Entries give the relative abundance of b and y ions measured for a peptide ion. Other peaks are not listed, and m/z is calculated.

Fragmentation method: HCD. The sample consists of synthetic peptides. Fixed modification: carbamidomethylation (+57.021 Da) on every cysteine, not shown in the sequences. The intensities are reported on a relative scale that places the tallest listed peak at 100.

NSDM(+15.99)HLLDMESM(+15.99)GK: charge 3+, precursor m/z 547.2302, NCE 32
147.113 55 y1
202.082 28 b2
204.134 27 y2
219.604 6 y4^2
349.646 10 y6^2
351.170 17 y3
357.647 12 b6^2
414.189 6 b7^2
438.202 100 y4
567.244 85 y5
588.773 23 y10^2
662.291 20 y11^2
698.285 43 y6
714.288 27 b6
719.804 19 y12^2
763.320 37 y13^2
813.312 63 y7
926.396 45 y8
942.399 19 b8
1039.480 17 y9

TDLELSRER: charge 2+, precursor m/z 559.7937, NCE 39
175.119 37 y1
217.082 26 b2
274.151 1 y4^2
304.162 7 y2
330.166 11 b3
330.693 21 y5^2
395.214 8 y6^2
451.756 100 y7^2
459.209 6 b4
509.270 10 y8^2
547.295 5 y4
572.293 1 b5
660.379 5 y5
789.421 3 y6
815.426 3 b7
944.468 3 b8

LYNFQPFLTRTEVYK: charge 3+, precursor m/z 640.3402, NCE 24
147.113 2 y1
277.155 15 b2
310.176 2 y2
391.198 5 b3
409.245 1 y3
448.745 1 y7^2
505.287 1 y8^2
538.266 1 b4
578.822 1 y9^2
627.348 26 y10^2
640.843 16 b10^2
666.325 2 b5
691.367 12 b11^2
691.377 12 y11^2
764.912 24 y12^2
805.422 1 b13^2
821.933 100 y13^2
903.465 24 y14^2
1009.568 1 y8
1253.689 4 y10
1381.726 1 b11

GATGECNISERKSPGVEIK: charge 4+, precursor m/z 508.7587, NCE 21
129.066 13 b2
147.113 2 y1
230.114 7 b3
260.197 9 y2
287.135 1 b4
321.695 3 y6^2
365.211 2 y7^2
410.566 1 y11^3
507.309 1 y9^2
539.619 11 y14^3
571.830 1 y10^2
582.633 13 y15^3
601.640 61 y16^3
615.346 14 y11^2
629.307 4 b18^3
635.323 100 y17^3
642.382 2 y6
671.888 2 y12^2
728.910 2 y13^2
729.414 2 y7
772.860 2 b15^2
808.925 2 y14^2
901.957 1 y16^2

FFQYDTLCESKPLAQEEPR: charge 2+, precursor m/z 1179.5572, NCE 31
175.119 3 y1
272.172 36 y2
295.144 10 b2
401.214 7 y3
423.203 20 b3
530.257 6 y4
586.266 6 b4
658.315 13 y5
701.293 6 b5
722.348 4 y12^2
729.353 13 y6
778.891 4 y13^2
802.341 7 b6
829.414 14 y14^2
842.437 4 y7
886.928 7 y15^2
915.425 5 b7
939.489 100 y8
968.459 15 y16^2
1032.489 12 y17^2
1067.584 14 y9
1075.455 3 b8
1106.023 7 y18^2
1154.616 25 y10
1204.498 2 b9
1283.659 17 y11
1291.530 2 b10
1419.625 2 b11
1443.690 36 y12
1556.774 13 y13
1629.762 1 b13
1657.821 10 y14
1772.848 10 y15
1935.912 4 y16

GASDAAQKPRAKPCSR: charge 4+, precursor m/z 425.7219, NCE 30
129.066 19 b2
409.896 4 y10^3
433.575 27 y11^3
457.254 71 y12^3
486.264 27 y8^2
495.597 44 y13^3
519.234 9 y4
524.607 100 y14^3
550.311 25 y9^2
614.341 32 y10^2
649.859 33 y11^2
685.378 40 y12^2
742.891 11 y13^2

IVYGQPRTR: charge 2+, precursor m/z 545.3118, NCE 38
175.119 78 y1
213.160 71 b2
265.164 14 y4^2
276.167 12 y2
357.704 17 y6^2
439.236 95 y7^2
488.770 71 y8^2
529.320 24 y4
714.401 43 y6
877.464 100 y7
976.532 26 y8

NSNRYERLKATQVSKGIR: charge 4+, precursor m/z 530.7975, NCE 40
175.119 75 y1
202.082 4 b2
237.163 4 y4^2
280.679 8 y5^2
288.203 5 y2
316.125 1 b3
330.214 2 y6^2
345.224 73 y3
411.555 1 b10^3
445.237 5 b11^3
460.720 8 b7^2
472.226 3 b4
473.319 41 y4
517.262 4 b8^2
544.333 2 y10^2
560.352 100 y5
581.310 14 b9^2
616.828 7 b10^2
659.420 27 y6
667.352 15 b11^2
731.381 30 b12^2
764.332 5 b6
780.916 3 b13^2
787.478 3 y7
824.432 3 b14^2
959.563 2 y9

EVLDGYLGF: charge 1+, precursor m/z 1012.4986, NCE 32
166.086 11 y1
223.108 17 y2
229.118 100 b2
336.192 20 y3
342.202 24 b3
457.229 16 b4
499.255 5 y4
514.251 29 b5
677.314 28 b6
784.388 2 y7
790.398 4 b7
847.420 2 b8

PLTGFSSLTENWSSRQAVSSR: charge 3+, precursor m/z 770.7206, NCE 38
175.119 41 y1
211.144 70 b2
312.192 16 b3
349.183 17 y3
489.260 8 y9^2
519.289 10 y5
582.299 10 y10^2
639.321 28 y11^2
703.842 10 y12^2
754.366 25 y13^2
854.424 27 y15^2
897.940 62 y16^2
971.474 26 y17^2
999.985 60 y18^2
1050.509 100 y19^2
1107.051 18 y20^2

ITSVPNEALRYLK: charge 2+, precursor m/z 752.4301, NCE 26
147.113 6 y1
215.139 12 b2
260.197 2 y2
302.171 8 b3
401.239 5 b4
552.314 43 y9^2
579.361 2 y4
601.848 8 y10^2
622.835 2 b11^2
645.364 22 y11^2
692.445 1 y5
695.888 13 y12^2
763.482 2 y6
1006.568 2 y8
1081.600 2 b10
1103.621 100 y9
1289.721 10 y11
1357.747 5 b12